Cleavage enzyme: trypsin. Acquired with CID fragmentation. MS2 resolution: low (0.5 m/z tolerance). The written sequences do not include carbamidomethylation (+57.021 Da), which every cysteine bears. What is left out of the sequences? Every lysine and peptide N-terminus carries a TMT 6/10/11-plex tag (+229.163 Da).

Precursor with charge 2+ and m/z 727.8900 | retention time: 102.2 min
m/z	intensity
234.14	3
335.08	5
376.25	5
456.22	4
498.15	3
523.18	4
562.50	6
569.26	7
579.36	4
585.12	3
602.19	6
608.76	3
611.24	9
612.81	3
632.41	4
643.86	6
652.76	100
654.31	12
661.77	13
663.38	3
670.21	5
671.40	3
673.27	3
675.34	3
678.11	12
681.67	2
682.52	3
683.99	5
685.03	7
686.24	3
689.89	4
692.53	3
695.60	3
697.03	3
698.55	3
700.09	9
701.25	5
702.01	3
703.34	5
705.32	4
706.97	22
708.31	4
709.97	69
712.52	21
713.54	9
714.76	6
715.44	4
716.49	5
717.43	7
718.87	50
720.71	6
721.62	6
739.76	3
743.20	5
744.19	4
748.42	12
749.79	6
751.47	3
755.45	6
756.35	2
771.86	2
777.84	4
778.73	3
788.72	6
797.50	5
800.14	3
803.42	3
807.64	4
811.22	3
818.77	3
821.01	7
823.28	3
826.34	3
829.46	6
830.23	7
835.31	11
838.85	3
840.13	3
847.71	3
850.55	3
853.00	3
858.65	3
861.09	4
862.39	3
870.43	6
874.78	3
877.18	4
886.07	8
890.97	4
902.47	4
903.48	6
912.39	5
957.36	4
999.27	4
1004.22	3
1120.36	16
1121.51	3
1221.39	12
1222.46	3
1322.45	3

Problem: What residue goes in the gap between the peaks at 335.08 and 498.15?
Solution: The match is tyrosine (Y): gap 163.07, residue mass 163.06.

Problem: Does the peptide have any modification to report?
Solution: Modifications to report: none.

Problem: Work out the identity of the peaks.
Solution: {"335.08": "y3", "498.15": "y4", "585.12": "y5", "700.09": "y6", "886.07": "y7", "999.27": "y8", "456.22": "b2", "569.26": "b3", "755.45": "b4", "870.43": "b5", "957.36": "b6", "1120.36": "b7", "1221.39": "b8", "1322.45": "b9", "718.87": "parent-H2O++", "701.25": "y6 13C", "756.35": "b4 13C", "1121.51": "b7 13C", "1222.46": "b8 13C"}

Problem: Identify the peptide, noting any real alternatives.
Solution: {"LIIWDSYTTN": "high"}